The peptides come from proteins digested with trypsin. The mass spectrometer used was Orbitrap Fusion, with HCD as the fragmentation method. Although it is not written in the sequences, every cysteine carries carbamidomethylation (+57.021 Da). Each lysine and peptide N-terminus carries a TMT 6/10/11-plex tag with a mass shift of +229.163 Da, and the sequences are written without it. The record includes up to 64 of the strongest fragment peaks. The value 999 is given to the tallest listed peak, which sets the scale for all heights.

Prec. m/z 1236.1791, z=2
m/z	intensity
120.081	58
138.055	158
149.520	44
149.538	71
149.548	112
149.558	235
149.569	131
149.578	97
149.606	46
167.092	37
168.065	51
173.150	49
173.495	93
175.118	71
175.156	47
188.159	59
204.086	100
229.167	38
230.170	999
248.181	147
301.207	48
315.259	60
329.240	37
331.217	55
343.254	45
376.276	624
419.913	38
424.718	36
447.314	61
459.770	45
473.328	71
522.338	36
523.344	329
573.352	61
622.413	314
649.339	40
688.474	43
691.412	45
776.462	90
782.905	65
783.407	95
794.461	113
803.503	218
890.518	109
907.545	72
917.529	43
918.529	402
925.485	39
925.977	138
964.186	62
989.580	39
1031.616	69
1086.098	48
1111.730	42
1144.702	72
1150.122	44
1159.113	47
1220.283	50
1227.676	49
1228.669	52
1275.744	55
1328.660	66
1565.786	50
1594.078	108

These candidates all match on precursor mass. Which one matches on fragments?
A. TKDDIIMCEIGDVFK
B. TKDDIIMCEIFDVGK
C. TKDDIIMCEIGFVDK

A, that is, TKDDIIMCEIGDVFK.

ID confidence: very strong
Ion assignments:
- 376.276: y1
- 523.344: y2
- 622.413: y3
- 794.461: y5
- 907.545: y6
- 331.217: b1
- 688.474: b2
- 803.503: b3
- 918.529: b4
- 1031.616: b5
- 1144.702: b6
- 1275.744: b7
- 782.905: b9++
- 925.485: b12++
- 890.518: y6-NH3
- 1227.676: precursor-NH3++
- 120.081: F immonium
- 230.170: whole tag
- 783.407: b9++ 13C